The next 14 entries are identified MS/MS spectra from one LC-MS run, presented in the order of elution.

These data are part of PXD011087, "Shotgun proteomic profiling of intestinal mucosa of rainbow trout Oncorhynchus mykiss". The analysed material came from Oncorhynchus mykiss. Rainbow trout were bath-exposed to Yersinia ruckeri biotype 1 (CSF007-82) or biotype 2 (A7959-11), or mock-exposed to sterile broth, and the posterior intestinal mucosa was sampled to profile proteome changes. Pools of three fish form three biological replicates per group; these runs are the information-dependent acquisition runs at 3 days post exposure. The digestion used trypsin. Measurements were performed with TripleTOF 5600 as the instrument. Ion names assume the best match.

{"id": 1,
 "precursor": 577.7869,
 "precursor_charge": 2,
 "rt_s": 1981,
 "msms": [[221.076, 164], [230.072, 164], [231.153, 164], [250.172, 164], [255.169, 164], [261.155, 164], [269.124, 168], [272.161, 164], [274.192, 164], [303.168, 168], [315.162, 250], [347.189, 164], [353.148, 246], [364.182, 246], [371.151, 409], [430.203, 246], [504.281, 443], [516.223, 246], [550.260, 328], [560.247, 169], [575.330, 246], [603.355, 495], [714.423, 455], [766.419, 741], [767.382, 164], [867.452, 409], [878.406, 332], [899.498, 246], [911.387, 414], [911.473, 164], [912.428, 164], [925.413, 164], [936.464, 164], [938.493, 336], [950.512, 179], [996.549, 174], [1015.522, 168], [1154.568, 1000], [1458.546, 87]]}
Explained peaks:
766.419  y6
603.355  y5
504.281  y4
371.151  b4-H2O
867.452  y7
938.493  y8
274.192  y2
Suggested sequence: ESATYVTEVR (99%)
Precursor error: -2.0 ppm; Matched intensity: 29%; Bonds covered: 6 of 9; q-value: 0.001

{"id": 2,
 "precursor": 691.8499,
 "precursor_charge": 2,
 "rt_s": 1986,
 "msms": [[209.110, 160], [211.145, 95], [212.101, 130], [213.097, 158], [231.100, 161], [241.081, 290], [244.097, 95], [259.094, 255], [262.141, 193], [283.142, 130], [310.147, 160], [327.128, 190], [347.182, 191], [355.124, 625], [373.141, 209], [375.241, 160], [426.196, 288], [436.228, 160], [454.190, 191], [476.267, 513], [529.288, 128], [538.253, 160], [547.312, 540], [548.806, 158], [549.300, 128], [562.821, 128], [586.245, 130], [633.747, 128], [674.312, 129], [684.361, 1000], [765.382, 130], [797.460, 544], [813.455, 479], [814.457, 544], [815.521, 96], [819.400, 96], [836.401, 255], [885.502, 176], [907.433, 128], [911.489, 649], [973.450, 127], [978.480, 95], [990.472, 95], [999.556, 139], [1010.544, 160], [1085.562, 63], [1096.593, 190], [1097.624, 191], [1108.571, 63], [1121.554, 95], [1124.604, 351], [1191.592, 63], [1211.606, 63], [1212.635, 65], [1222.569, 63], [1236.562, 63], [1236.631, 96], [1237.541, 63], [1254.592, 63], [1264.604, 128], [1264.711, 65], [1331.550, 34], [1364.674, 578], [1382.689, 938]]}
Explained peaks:
684.361  y6
1382.689  precursor
911.489  y8
355.124  b3-H2O
797.460  y7
547.312  y5
476.267  y4
1124.604  y10
241.081  b2-H2O
259.094  b2
836.401  b7
373.141  b3
262.141  y2
454.190  b4-H2O
231.100  a2
436.228  NIHA internal
1010.544  y9
586.245  b5
529.288  y5-H2O
907.433  b8
1236.631  y11-NH3
990.472  b9-H2O
1121.554  b10
1236.562  b11
Suggested sequence: EENVNIHATLDK (99%)
Precursor error: +1.1 ppm; Matched intensity: 56%; Bonds covered: 9 of 11; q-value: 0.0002

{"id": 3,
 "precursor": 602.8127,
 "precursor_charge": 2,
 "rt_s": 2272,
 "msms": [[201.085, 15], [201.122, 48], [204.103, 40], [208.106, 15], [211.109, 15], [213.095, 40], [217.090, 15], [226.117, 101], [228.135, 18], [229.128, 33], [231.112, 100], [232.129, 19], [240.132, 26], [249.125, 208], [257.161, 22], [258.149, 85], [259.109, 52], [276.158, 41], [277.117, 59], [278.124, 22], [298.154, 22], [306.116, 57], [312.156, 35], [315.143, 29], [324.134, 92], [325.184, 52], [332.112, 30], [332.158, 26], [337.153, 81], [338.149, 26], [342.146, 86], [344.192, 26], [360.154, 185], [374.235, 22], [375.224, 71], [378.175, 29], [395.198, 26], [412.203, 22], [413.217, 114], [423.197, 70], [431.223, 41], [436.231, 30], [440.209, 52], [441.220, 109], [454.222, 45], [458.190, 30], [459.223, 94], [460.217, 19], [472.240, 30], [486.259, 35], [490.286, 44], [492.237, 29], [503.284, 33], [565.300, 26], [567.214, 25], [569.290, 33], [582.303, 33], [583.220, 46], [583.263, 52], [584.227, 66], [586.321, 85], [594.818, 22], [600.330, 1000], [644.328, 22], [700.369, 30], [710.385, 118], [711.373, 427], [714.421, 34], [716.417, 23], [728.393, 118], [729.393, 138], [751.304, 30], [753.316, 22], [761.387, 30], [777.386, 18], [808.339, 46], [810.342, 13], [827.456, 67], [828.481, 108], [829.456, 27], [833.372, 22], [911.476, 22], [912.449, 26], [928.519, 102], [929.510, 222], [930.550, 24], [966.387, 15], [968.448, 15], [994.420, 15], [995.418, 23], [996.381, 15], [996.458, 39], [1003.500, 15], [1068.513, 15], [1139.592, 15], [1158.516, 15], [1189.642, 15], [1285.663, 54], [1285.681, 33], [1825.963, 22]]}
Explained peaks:
600.330  y5
711.373  y6-NH3
249.125  a2
360.154  b3-H2O
710.385  y6-H2O
728.393  y6
928.519  y8
226.117  QP internal
459.223  b4-H2O
258.149  y2-H2O
375.224  y3
827.456  y7
277.117  b2
325.184  VQP internal
259.109  b2-H2O
201.122  TV internal
276.158  y2
486.259  y4-NH3
503.284  y4
912.449  b8-NH3
911.476  b8-H2O
228.135  VQ internal
Suggested sequence: EFTVQPQVEK (99%)
Precursor error: -2.2 ppm; Matched intensity: 49%; Bonds covered: 7 of 9; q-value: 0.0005

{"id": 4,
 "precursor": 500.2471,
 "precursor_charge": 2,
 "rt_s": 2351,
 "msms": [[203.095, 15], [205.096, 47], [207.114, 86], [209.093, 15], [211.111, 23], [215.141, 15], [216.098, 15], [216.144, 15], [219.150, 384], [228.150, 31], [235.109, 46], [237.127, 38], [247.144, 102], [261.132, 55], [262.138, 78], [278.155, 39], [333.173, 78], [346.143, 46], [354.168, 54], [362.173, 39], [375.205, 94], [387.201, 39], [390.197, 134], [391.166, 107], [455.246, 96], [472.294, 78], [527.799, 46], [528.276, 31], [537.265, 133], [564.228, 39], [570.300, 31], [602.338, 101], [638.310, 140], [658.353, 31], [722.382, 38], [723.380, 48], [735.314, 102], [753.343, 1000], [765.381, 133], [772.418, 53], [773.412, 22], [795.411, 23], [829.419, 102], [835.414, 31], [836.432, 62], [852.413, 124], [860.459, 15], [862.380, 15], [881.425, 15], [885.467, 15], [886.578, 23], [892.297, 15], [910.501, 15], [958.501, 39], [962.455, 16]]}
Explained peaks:
753.343  y7
219.150  a2
638.310  y6
390.197  y4
537.265  y5
852.413  y8
247.144  b2
333.173  y3
262.138  y2
205.096  FG internal
362.173  b3
Suggested sequence: FVDTFGADK (90%)
Precursor error: +8.7 ppm; Matched intensity: 53%; Bonds covered: 7 of 8; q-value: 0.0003

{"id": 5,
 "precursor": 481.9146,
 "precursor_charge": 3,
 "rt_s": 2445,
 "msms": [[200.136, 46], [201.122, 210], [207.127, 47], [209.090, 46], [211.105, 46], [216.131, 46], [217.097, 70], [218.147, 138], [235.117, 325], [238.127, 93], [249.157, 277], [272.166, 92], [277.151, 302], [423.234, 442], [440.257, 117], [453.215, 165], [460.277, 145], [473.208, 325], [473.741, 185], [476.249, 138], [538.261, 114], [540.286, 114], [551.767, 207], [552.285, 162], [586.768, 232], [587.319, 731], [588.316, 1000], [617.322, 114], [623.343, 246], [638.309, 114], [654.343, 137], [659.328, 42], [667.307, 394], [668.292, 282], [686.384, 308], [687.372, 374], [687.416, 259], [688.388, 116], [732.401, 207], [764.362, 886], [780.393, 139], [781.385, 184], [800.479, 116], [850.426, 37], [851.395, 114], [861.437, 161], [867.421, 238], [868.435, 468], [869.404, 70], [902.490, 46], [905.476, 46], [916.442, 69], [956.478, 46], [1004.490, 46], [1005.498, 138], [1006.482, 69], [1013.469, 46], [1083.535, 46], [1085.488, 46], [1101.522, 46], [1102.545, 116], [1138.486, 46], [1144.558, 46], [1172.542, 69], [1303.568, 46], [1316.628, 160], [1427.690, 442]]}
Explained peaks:
423.234  y3
667.307  y5
867.421  y7
780.393  y6
440.257  b4
538.261  y4
216.131  a2
1004.490  y8
1083.535  y9-H2O
1101.522  y9
Suggested sequence: KDVPHSLEDFTR (90%)
Precursor error: +4.6 ppm; Matched intensity: 13%; Bonds covered: 7 of 11; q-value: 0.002

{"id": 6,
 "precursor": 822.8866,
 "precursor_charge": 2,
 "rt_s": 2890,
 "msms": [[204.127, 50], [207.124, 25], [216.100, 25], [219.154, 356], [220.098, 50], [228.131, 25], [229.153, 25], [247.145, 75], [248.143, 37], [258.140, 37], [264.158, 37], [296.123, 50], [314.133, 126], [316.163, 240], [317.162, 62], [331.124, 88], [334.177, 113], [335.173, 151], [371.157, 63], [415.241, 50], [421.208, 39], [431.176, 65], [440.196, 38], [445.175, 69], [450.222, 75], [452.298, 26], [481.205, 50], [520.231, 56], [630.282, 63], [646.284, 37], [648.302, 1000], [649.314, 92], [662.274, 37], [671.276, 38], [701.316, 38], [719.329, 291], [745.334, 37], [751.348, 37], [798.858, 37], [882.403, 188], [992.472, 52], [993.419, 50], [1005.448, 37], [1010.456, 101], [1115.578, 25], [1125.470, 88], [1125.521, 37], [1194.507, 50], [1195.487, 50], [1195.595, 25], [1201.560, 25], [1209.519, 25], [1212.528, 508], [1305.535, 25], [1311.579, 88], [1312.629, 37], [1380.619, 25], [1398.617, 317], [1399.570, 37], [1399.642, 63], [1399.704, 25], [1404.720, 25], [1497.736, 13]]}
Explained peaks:
648.302  y6
1212.528  y11
1398.617  y13
719.329  y7
316.163  b3-H2O
882.403  y8
335.173  y3
314.133  PTD internal
334.177  b3
1010.456  y9
1125.470  y10
331.124  SDQ internal
1311.579  y12
247.145  b2
445.175  PTDM internal
630.282  y6-H2O
317.162  y3-H2O
1195.487  y11-NH3
296.123  PTD-H2O internal
415.241  b4-H2O
993.419  y9-NH3
1194.507  y11-H2O
701.316  y7-H2O
1380.619  y13-H2O
Suggested sequence: FVSVSDQYAPTDMGK (99%)
Precursor error: +5.2 ppm; Matched intensity: 68%; Bonds covered: 9 of 14; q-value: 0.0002

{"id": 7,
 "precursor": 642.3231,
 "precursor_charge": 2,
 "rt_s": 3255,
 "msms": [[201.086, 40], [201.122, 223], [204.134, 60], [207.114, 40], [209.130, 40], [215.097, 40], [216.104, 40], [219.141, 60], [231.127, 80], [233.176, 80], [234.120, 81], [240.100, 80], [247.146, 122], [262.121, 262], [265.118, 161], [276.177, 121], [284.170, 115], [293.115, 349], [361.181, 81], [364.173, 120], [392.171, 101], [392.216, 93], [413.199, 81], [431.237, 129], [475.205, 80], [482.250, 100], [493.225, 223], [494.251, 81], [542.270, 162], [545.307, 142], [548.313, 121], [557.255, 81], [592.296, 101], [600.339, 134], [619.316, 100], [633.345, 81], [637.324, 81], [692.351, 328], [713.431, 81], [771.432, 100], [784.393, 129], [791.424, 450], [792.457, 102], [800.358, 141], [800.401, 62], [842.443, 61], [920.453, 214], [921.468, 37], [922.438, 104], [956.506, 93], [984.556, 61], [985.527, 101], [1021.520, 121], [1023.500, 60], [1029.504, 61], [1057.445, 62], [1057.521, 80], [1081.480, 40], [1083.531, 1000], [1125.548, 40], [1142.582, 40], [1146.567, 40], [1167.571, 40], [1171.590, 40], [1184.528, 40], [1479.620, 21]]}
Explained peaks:
1083.531  y8
791.424  y6
692.351  y5
201.122  b2
493.225  b4
920.453  y7
542.270  y8 2+
431.237  y3
284.170  y2
592.296  b5
Suggested sequence: TVYEVFNFKH (99%)
Precursor error: -2.3 ppm; Matched intensity: 38%; Bonds covered: 6 of 9; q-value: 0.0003

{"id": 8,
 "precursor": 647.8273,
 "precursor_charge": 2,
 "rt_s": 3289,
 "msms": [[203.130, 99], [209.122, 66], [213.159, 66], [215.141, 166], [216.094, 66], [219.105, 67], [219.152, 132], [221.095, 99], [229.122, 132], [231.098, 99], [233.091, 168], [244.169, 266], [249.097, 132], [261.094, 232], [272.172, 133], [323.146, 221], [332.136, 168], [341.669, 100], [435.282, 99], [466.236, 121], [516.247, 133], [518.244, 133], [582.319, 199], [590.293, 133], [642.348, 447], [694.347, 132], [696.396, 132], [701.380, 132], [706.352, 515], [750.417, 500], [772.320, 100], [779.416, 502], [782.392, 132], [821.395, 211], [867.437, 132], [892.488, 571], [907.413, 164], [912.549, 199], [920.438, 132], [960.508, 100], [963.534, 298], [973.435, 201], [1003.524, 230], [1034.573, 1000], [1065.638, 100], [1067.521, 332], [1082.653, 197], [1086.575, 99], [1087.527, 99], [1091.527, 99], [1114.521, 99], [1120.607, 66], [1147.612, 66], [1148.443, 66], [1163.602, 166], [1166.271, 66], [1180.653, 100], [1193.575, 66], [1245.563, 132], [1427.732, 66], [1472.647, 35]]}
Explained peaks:
1034.573  y9
892.488  y7
779.416  y6
963.534  y8
261.094  b2
582.319  y10 2+
233.091  a2
332.136  b3
1163.602  y10
516.247  b5
Suggested sequence: MEAALDNYVIR (99%)
Precursor error: +1.0 ppm; Matched intensity: 31%; Bonds covered: 5 of 10; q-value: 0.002

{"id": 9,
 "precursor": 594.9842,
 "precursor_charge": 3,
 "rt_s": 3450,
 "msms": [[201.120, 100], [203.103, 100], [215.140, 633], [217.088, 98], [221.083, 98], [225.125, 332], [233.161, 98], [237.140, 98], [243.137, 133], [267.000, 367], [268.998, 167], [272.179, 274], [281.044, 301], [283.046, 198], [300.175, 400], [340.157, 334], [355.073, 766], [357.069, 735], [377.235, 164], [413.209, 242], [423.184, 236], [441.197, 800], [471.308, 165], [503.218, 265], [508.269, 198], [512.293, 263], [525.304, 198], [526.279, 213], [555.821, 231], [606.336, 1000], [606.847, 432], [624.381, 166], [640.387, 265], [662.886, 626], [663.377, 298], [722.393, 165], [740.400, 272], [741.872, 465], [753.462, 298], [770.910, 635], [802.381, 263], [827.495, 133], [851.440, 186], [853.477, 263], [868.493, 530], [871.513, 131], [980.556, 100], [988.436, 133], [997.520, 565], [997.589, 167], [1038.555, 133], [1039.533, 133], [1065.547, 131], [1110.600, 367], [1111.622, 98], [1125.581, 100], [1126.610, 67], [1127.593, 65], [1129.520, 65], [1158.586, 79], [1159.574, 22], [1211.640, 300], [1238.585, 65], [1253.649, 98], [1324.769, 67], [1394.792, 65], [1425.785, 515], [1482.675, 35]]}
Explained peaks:
606.336  y10 2+
441.197  b4-H2O
770.910  y13 2+
215.140  a2
662.886  y11 2+
997.520  y8
868.493  y7
1425.785  y12
1110.600  y9
225.125  b2-H2O
1211.640  y10
753.462  y6
640.387  y5
555.821  y9 2+
377.235  y6 2+
243.137  b2
1125.581  b10-H2O
1253.649  b11-H2O
1324.769  y11
Suggested sequence: ELDTLTLEDIKEHVK (99%)
Precursor error: -5.8 ppm; Matched intensity: 43%; Bonds covered: 9 of 14; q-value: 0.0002

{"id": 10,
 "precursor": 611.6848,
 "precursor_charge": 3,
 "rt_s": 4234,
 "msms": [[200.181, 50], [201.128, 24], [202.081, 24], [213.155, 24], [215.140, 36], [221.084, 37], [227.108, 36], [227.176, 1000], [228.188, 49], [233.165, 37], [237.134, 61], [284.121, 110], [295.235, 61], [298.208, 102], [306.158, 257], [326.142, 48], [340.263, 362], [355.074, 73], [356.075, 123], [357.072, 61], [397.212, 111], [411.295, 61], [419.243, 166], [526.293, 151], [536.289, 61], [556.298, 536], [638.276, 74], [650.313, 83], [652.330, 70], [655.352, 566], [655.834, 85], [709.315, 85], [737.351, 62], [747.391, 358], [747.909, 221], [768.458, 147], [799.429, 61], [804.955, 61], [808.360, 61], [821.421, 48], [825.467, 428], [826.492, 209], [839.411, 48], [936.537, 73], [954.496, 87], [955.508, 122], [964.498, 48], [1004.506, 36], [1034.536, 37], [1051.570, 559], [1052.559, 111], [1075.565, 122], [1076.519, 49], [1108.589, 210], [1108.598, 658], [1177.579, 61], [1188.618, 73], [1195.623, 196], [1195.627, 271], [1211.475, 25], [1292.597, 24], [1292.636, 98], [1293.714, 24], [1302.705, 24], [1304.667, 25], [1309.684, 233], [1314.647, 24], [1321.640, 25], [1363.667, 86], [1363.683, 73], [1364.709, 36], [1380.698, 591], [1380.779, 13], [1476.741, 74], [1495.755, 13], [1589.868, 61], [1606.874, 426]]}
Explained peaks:
227.176  b2
1380.698  y13
1051.570  y9
556.298  y4
825.467  y7
1606.874  y15
340.263  b3
747.391  y14 2+
1195.627  y11
306.158  y2
1309.684  y12
1108.589  y10
419.243  y3
526.293  y9 2+
768.458  y6
1292.636  y12-NH3
1476.741  y14-NH3
1363.683  y13-NH3
1589.868  y15-NH3
237.134  VH internal
411.295  IILA internal
1034.536  y9-NH3
202.081  NS internal
Suggested sequence: LIILANSGPEGLVHIMR (99%)
Precursor error: -0.9 ppm; Matched intensity: 57%; Bonds covered: 12 of 16; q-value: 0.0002

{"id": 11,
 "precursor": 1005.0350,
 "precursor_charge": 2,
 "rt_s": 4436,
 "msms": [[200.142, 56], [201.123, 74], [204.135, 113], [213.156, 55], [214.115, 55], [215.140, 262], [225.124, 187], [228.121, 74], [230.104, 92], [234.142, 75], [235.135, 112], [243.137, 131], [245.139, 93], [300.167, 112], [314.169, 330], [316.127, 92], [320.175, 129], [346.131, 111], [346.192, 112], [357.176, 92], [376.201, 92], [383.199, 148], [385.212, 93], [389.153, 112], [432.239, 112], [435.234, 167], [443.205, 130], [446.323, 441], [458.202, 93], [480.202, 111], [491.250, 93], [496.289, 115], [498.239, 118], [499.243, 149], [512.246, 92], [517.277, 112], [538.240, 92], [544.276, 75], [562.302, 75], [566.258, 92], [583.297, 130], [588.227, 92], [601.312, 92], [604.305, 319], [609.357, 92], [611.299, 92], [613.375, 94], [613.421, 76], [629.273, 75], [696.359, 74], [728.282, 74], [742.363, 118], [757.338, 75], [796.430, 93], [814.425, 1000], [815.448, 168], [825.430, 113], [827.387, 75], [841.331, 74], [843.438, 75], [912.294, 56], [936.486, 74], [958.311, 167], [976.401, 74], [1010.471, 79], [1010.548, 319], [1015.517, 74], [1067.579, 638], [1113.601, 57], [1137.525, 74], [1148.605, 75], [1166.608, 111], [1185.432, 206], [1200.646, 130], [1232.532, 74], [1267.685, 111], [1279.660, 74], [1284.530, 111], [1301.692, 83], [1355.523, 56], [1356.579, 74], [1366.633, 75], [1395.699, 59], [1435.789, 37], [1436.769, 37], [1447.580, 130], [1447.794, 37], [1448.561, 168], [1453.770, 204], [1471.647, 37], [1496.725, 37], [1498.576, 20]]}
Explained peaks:
814.425  y8
1067.579  y11
314.169  b3
1010.548  y10
604.305  y6
1453.770  y14
742.363  b6
204.135  y2
825.430  b7-H2O
432.239  y4
1267.685  y13
796.430  y8-H2O
611.299  PIGDDL internal
843.438  b7
1436.769  y14-NH3
Suggested sequence: ALELEWTVGPVPIGDDLGK (99%)
Precursor error: +1.9 ppm; Matched intensity: 32%; Bonds covered: 10 of 18; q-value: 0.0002

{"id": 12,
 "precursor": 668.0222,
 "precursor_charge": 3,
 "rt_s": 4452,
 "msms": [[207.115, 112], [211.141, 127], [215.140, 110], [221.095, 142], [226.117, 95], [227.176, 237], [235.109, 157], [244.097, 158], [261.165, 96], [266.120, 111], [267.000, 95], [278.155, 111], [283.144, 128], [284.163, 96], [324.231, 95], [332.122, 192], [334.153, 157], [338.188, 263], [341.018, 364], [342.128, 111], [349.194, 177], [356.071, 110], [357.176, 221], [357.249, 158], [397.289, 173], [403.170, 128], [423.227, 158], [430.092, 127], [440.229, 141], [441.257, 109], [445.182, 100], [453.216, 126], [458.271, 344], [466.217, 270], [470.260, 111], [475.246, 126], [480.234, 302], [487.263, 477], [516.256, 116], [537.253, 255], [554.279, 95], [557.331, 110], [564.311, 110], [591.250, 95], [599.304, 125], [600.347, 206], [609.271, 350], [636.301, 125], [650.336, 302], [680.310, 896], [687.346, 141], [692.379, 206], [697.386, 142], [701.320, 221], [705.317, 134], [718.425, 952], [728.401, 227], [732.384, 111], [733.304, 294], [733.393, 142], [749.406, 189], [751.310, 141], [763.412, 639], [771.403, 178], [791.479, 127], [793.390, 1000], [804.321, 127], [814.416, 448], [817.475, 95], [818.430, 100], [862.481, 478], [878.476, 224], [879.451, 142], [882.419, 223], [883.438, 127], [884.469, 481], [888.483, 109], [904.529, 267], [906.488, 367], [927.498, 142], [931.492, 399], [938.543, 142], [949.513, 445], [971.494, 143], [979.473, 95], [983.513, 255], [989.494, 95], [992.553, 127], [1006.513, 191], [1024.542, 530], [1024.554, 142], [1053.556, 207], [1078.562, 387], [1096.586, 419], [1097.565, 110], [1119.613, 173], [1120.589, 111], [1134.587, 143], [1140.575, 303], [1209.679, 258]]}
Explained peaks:
793.390  y7
680.310  y6
763.412  b7
862.481  b8
949.513  b9
1096.586  b10
931.492  b9-H2O
1078.562  b10-H2O
906.488  y8
609.271  y5
1140.575  y10
480.234  y4
1209.679  b11
227.176  b2
1053.556  y9
692.379  b6
349.194  y3
423.227  b8-NH3 2+
697.386  b13 2+
879.451  y16-H2O 2+
278.155  y2
564.311  b5
888.483  y8-H2O
818.430  b15-H2O 2+
Suggested sequence: LIAEHQAVSFLLAEMAMK (99%)
Precursor error: +1.0 ppm; Matched intensity: 36%; Bonds covered: 13 of 17; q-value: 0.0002

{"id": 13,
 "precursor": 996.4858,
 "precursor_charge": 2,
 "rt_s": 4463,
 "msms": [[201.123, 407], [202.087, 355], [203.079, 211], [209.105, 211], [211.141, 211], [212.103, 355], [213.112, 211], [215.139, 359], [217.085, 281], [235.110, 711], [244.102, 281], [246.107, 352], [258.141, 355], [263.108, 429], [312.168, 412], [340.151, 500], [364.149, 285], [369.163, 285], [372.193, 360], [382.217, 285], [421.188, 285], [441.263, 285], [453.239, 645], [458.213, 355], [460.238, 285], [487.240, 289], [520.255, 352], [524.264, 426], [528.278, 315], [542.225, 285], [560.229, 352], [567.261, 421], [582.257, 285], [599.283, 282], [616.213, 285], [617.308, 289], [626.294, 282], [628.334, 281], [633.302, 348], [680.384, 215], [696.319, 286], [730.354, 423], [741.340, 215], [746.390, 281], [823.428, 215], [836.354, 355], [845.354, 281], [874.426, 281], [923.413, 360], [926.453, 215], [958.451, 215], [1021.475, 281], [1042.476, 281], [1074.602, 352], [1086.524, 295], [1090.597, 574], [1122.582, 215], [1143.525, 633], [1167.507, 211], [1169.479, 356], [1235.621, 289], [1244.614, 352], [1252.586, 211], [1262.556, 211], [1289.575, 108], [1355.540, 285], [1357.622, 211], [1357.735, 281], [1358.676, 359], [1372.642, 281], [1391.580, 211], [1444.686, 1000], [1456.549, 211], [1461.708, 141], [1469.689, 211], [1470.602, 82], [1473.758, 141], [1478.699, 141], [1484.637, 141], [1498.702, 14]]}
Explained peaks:
1444.686  y13
235.110  a2
1143.525  y10
730.354  y6
258.141  y2-H2O
1244.614  b12-H2O
1086.524  y9
364.149  b3
845.354  y7
958.451  y8
1498.702  y14-NH3
Suggested sequence: DFTLASLTGQLDYSGFEK (90%)
Precursor error: +2.3 ppm; Matched intensity: 19%; Bonds covered: 7 of 17; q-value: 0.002

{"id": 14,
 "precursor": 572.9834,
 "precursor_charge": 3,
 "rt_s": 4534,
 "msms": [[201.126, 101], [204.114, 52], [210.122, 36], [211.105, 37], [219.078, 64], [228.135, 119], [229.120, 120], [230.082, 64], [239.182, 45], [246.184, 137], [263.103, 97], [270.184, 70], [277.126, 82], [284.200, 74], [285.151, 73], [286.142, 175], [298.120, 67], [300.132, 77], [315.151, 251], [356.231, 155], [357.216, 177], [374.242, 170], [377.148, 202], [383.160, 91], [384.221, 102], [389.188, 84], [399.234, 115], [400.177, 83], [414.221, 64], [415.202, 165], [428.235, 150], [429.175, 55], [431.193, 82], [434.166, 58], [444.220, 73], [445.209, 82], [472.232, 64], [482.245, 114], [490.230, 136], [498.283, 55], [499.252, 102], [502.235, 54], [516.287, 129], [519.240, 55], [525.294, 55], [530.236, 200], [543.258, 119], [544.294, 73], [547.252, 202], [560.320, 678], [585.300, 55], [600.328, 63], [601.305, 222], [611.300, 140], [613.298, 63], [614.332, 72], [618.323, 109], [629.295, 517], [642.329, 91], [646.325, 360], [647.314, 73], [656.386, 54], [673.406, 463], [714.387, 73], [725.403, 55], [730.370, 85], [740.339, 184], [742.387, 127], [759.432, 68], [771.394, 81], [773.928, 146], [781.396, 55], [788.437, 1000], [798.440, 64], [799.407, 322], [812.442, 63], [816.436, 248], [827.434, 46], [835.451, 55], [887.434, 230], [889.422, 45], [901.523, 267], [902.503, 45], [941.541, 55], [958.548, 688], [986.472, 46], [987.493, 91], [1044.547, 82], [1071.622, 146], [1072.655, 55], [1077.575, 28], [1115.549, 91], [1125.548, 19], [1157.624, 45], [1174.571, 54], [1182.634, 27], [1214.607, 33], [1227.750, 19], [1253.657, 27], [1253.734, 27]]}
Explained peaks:
788.437  y6
958.548  y8
560.320  y4
629.295  b6-NH3
673.406  y5
646.325  b6
799.407  b8-NH3
901.523  y7
816.436  b8
377.148  b3
547.252  b5
530.236  b5-NH3
357.216  y3-NH3
286.142  GLD internal
374.242  y3
415.202  DLW internal
356.231  y3-H2O
428.235  LWQ internal
1071.622  y9
246.184  y2
490.230  b4
742.387  b7-NH3
229.120  LD internal
543.258  DLWQ internal
228.135  NI internal
201.126  LD-CO internal
263.103  b2
1044.547  b10
771.394  y6-NH3
284.200  LGL internal
270.184  IGV internal
656.386  y5-NH3
1157.624  b11
Suggested sequence: FDNIGVLGLDLWQVK (99%)
Precursor error: +2.2 ppm; Matched intensity: 60%; Bonds covered: 12 of 14; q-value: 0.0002